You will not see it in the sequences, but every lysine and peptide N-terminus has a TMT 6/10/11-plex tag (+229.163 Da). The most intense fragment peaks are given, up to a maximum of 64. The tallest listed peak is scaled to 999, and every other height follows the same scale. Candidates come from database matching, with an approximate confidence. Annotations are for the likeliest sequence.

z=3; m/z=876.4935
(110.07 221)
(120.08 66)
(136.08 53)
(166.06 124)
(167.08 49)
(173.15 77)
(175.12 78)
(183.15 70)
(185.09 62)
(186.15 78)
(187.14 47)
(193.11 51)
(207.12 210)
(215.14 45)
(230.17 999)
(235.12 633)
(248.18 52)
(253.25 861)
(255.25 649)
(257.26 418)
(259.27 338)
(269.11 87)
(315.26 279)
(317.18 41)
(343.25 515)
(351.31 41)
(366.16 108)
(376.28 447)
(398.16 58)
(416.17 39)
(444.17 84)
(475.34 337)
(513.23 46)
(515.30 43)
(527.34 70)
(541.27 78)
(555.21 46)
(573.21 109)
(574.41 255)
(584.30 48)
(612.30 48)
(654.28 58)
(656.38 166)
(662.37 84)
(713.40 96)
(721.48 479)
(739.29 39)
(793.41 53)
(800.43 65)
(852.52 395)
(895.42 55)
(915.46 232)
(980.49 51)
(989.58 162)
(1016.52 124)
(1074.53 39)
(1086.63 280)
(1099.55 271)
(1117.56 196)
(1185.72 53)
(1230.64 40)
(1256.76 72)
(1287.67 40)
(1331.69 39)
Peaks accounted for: y(1) 376.28, y(2) 475.34, y(3) 574.41, y(4) 721.48, y(5) 852.52, y(6) 989.58, y(7) 1086.63, b(1) 343.25, b(3) 527.34, b(4) 656.38, b(5) 713.40, b(6) 800.43, b(7) 915.46, b(8) 1016.52, b(9) 1117.56, b(10) 1230.64, b(11) 1331.69, b(9)-H2O 1099.55, a(1) 315.26, int(PS-H2O) 167.08, int(PS) 185.09, int(TI-CO) 187.14, int(PH-CO) 207.12, int(TI) 215.14, int(PH) 235.12, int(HM) 269.11, int(PHM) 366.16, int(HMF) 416.17, int(PHMF) 513.23, int(PSEGSD) 573.21, int(PHMFV) 612.30, immonium H 110.07, immonium F 120.08, tag ion 230.17
Leading candidate: IPSEGSDTTITPLPHMFVVK, probability 99%
Elemental formula: C114[13C]8H197N25[15N]2O34S; Explained intensity: 65%; Cleavages seen: 17 of 19; Protein: Succinate dehydrogenase [ubiquinone] iron-sulfur subunit, mitochondrial (KIW84_035142, A0A9D4Y0G3); Protein positions: 124-143; Species: Pisum sativum; Order not fixed by the main ion series: P2-S3, P12-L13

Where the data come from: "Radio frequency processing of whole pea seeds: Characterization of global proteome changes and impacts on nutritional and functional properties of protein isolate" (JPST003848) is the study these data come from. Species sampled: Lathyrus oleraceus subsp. oleraceus. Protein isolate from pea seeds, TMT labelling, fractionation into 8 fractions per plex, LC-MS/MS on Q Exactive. Recorded for this sample: material: seed protein isolate. enzyme=trypsin. Instrument: Q Exactive.